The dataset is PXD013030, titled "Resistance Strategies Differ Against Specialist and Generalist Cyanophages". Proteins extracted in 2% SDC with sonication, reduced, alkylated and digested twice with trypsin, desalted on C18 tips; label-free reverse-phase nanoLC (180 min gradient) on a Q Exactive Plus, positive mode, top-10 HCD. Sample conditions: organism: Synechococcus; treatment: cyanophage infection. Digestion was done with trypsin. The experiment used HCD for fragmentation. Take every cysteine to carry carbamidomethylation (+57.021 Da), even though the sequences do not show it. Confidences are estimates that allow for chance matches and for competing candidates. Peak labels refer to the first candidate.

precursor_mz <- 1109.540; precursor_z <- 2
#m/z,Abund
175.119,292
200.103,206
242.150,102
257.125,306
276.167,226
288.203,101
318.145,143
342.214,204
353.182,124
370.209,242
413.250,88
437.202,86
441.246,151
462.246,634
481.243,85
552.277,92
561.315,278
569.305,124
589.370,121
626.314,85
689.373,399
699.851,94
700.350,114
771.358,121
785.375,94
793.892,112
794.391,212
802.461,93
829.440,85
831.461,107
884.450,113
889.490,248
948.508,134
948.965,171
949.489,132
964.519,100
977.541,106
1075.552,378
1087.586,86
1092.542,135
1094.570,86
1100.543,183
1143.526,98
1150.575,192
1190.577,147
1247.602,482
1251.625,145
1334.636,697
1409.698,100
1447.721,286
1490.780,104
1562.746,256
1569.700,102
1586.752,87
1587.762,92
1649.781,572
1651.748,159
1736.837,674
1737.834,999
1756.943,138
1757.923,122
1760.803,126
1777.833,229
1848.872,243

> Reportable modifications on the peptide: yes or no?
None.

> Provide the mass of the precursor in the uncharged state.
2217.065 Da = 2 × (m/z − 1.00728).

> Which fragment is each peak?
m/z 175.119: y1
m/z 200.103: b2
m/z 242.150: internal IQ
m/z 257.125: b3
m/z 276.167: y2
m/z 342.214: a4
m/z 353.182: b4-NH3
m/z 370.209: b4
m/z 413.250: a5
m/z 441.246: b5
m/z 462.246: y3
m/z 552.277: b6-NH3
m/z 561.315: y4
m/z 569.305: b6
m/z 689.373: y5
m/z 771.358: b8
m/z 802.461: y6
m/z 884.450: b9
m/z 889.490: y7
m/z 1075.552: y9
m/z 1100.543: precursor-H2O++
m/z 1143.526: b12
m/z 1190.577: y10
m/z 1247.602: y11
m/z 1334.636: y12
m/z 1447.721: y13
m/z 1562.746: y14
m/z 1649.781: y15
m/z 1760.803: y16-NH3
m/z 1777.833: y16
m/z 1848.872: y17

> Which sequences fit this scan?
1) AQGLAQSDLSGDGESIQVWTR [high, 99%]

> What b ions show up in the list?
b2, b3, b4, b5, b6, b8, b9 and b12.

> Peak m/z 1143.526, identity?
At m/z 1143.526: b12, corresponding to the first 12 residues (AQGLAQSDLSGD), charge 1+.